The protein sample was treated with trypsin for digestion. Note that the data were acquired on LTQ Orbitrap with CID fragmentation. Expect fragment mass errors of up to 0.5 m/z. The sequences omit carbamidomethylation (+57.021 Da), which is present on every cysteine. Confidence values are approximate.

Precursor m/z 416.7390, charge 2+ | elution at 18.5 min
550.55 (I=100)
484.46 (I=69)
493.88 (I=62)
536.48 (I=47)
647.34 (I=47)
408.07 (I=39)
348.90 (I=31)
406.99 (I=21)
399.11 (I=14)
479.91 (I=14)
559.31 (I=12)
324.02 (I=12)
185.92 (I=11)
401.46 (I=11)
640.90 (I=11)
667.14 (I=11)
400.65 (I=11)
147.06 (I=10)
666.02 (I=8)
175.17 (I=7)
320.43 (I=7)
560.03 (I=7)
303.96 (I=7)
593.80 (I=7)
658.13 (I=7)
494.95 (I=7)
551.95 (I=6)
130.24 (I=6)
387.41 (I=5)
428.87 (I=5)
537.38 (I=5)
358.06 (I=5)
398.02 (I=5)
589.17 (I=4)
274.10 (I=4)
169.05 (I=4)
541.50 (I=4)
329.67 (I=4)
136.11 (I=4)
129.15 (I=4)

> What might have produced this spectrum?
ANYPIVR
Probability: 0.98

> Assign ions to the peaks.
y4 484.46, y5 647.34, precursor-H2O 2+ 408.07, b3 348.90, b5 559.31, y5 2+ 324.02, b2 185.92, y1 175.17, b6 658.13, y3 387.41, y2 274.10, b2-NH3 169.05, Imm-Y 136.11

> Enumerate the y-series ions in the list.
y1, y2, y3, y4 and y5.

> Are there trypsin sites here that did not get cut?
The peptide contains none.

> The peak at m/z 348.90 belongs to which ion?
That's b3 at m/z 348.90, in other words the first 3 residues (ANY), charge 1+.

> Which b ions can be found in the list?
b2, b3, b5 and b6.